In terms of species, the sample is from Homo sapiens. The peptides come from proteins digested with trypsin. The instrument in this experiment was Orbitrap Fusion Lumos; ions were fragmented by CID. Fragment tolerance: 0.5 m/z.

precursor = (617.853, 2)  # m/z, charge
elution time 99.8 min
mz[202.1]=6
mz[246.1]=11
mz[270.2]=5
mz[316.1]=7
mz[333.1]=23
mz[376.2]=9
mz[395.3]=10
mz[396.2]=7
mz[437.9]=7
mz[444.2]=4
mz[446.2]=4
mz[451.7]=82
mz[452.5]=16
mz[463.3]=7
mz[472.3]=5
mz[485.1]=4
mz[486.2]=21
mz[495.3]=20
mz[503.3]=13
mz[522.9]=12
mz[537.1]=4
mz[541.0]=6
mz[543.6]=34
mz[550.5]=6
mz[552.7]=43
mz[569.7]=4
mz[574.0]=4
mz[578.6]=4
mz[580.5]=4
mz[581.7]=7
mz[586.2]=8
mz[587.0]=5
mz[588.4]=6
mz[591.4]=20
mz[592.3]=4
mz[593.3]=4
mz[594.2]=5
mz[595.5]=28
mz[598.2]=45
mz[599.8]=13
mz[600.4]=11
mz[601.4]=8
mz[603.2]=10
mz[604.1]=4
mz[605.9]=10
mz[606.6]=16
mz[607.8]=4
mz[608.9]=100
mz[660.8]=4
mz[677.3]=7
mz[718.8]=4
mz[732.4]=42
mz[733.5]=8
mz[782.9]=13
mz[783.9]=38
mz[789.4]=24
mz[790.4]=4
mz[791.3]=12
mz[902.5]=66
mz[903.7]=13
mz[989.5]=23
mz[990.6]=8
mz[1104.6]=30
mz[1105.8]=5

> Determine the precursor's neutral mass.
1233.691 Da [(m/z − 1.00728) × 2].

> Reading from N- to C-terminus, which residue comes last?
Leucine or isoleucine, written L/I.

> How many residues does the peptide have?
Residue count: 10.

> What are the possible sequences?
1. [+229.1629]-QGGFLGLSNI: 0.99

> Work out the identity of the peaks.
608.9 parent-H2O++, 902.5 b7, 732.4 b5, 789.4 b6, 989.5 b8, 333.1 y3, 486.2 y5-NH3, 591.4 a4, 903.7 b7 isotope, 503.3 y5, 246.1 y2, 990.6 b8 isotope, 733.5 b5 isotope, 316.1 y3-NH3, 472.3 b3, 444.2 a3, 446.2 y4, 790.4 b6 isotope

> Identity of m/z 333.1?
m/z: 333.1 | Ion: y3 | Description: the last 3 residues (SNI), charge 1+